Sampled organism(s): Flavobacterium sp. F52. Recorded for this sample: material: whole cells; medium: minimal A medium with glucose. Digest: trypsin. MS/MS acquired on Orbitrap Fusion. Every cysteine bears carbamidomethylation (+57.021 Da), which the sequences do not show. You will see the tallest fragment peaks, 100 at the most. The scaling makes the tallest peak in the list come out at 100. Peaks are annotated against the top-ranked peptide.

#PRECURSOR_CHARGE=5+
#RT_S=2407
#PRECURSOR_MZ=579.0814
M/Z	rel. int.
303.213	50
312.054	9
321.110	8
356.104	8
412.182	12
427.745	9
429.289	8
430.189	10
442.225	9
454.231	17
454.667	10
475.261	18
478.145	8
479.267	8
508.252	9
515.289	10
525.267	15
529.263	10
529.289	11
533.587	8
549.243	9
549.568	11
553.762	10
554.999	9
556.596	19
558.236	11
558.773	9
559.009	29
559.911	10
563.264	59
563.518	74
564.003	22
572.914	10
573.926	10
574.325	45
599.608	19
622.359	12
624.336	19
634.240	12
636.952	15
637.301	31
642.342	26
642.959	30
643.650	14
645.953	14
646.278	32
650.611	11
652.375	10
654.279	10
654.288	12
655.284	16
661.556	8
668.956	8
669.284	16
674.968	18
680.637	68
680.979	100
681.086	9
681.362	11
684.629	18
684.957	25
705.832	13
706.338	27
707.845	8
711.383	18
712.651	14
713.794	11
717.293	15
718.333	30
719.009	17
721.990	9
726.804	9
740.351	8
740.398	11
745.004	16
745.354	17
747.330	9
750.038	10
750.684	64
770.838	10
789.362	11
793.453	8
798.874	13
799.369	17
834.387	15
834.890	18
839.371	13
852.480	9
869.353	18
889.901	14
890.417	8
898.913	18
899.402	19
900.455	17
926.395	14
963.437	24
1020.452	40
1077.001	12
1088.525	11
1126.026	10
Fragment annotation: y2 +KR = 303.213 | y4 +GD = 475.261 | y5 +V = 574.325 | y6 +H = 711.383 | y10++ = 637.301 | y11++ +H = 705.832 | y12++ +W = 798.874 | y13++ +A = 834.387 | y13+++ = 556.596 | y14++ +E = 898.913 | y14+++ = 599.608 | y15++ +E = 963.437 | y16++ +N = 1020.452 | y16+++ = 680.637 | y17++ +I = 1077.001 | y17+++ = 718.333 | y18+++ +P = 750.684 | b7 = 642.342 | b9 +PI = 852.480 | y14-H2O++ = 889.901 | b7-H2O = 624.336 | int(EPIN) = 454.231 | y12++ isotope = 799.369 | y13++ isotope = 834.890
Leading candidate: VIGSVGEPINEEAWHWFNDHVGDKR (0.99)
Molecular formula: C130H187N37O39
Bond coverage: 13 of 24
Precursor neutral mass: 2890.371 Da
Order not fixed by the main ion series: V1-E7, W16-D19, G22-D23, K24-R25